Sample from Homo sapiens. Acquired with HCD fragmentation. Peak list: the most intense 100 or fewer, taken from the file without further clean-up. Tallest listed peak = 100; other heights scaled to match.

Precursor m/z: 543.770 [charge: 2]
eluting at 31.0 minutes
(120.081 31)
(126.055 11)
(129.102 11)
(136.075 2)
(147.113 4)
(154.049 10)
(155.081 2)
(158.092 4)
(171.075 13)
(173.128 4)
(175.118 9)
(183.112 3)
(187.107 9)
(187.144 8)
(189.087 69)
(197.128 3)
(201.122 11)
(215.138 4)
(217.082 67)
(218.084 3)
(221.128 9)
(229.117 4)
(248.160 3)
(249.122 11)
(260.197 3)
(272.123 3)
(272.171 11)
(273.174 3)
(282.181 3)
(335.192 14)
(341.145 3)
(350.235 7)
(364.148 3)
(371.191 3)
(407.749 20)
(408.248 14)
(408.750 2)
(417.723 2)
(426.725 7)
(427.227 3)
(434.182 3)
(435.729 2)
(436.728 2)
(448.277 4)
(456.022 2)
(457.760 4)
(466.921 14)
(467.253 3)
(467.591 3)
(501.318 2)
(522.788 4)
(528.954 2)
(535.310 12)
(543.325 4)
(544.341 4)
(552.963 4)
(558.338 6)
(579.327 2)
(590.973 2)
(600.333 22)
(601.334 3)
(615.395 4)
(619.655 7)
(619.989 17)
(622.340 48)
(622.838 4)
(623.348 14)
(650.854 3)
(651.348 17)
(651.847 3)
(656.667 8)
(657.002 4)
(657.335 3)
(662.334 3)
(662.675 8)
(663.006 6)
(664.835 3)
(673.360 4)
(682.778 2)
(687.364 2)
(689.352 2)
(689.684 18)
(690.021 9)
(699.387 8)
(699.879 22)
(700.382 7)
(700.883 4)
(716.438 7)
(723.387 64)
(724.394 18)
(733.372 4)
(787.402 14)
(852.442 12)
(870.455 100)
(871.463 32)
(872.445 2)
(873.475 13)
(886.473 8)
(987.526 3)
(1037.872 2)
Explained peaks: 120.081 -> imm(F) | 129.102 -> y1-H2O | 147.113 -> y1 | 173.128 -> int(SL-CO) | 183.112 -> int(SL-H2O) | 189.087 -> a2 | 201.122 -> int(SL) | 217.082 -> b2 | 218.084 -> b2 13C | 221.128 -> int(FT-CO) | 248.160 -> y2 | 249.122 -> int(FT) | 335.192 -> y3 | 364.148 -> b3 | 426.725 -> y8-H2O^2 | 427.227 -> y8-H2O^2 13C | 435.729 -> y8^2 | 448.277 -> y4 | 535.310 -> y5 | 622.340 -> y6 | 623.348 -> y6 13C | 723.387 -> y7 | 724.394 -> y7 13C | 852.442 -> y8-H2O | 870.455 -> y8 | 871.463 -> y8 13C
Putative peptide: SEFTSSLSTK, 0.99
Modifications: none | Chemical formula: C46H75N11O19 | Calculated monoisotopic mass: 1085.5241 Da | Source protein: Serine/threonine-protein phosphatase 6 regulatory subunit 3 (PPP6R3, Q5H9R7) | Species: Homo sapiens | Measured neutral mass: 1085.525 Da | Residues whose order the peaks leave open: S1-E2